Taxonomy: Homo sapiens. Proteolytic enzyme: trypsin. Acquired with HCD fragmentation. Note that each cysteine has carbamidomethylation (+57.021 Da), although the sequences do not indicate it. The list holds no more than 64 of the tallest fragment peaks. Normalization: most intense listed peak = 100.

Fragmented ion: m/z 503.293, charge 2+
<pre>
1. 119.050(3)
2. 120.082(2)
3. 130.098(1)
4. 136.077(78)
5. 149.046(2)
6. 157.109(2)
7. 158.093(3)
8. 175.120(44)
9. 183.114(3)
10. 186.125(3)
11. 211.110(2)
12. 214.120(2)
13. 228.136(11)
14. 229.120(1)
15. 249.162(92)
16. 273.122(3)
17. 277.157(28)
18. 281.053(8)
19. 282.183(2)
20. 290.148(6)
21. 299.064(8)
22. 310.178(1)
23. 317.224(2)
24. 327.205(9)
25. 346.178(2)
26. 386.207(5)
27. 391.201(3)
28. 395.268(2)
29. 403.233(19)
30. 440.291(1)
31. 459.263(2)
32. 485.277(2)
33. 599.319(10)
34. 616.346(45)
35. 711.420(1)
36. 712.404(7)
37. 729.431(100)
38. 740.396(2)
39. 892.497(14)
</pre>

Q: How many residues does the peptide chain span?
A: It contains 8 residues.

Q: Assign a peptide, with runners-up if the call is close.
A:
* LYLNVLN(deam)R [0.99]

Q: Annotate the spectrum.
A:
136.077: Imm-Y
157.109: y1-H2O
158.093: y1-NH3
175.120: y1
186.125: internal NV-CO
214.120: internal NV
228.136: internal LN
229.120: internal LN(deam)
249.162: a2
273.122: y2-NH3
277.157: b2
290.148: y2
327.205: internal LNV
386.207: y3-NH3
391.201: internal YLN
403.233: y3
440.291: internal LNVL
485.277: y4-NH3
599.319: y5-NH3
616.346: y5
712.404: y6-NH3
729.431: y6
892.497: y7

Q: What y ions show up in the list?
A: y1, y2, y3, y5, y6 and y7.